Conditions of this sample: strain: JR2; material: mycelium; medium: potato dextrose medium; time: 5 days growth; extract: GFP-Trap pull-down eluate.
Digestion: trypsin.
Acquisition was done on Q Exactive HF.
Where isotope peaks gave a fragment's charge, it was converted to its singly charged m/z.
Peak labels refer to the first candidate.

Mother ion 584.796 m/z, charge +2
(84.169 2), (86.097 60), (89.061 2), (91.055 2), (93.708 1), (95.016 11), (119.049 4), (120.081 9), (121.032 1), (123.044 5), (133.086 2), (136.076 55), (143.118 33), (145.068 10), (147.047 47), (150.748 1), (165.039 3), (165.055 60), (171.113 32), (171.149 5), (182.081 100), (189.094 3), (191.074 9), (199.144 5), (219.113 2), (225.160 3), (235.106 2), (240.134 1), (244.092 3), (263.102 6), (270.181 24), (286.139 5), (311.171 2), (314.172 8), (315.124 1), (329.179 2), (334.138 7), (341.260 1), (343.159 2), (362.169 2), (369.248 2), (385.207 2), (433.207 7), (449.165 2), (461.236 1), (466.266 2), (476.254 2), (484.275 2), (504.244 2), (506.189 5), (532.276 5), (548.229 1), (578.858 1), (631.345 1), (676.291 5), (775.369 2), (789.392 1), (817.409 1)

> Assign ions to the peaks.
ion	m/z
y1 +Y	182.081
b2 +AV	171.113
b3 +V	270.181
b4 +V	369.248
b5 +D	484.275
b6 +F	631.345
b8 +AD	817.409
b5-H2O	466.266
a2	143.118
internal VV-CO	171.149
internal VV	199.144
internal FA	219.113
internal DF-CO	235.106
internal ADG	244.092
internal DF	263.102
internal DGI	286.139
internal VVD	314.172
internal DFA	334.138
internal VDF	362.169
internal VDFA	433.207
internal DFAD	449.165
internal VVDF	461.236
imm L/I	86.097
imm F	120.081
imm Y	136.076

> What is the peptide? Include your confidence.
AVVVDFADGIY
ID confidence: firm

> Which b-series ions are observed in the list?
b2, b3, b4, b5, b6 and b8.

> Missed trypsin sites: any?
Missed cleavages: none.

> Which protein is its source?
Stress-response A/B barrel domain-containing protein (BJF96_g8655, A0AA44WAP2), residues 141 to 151 (other genes whose proteins hold it: 1).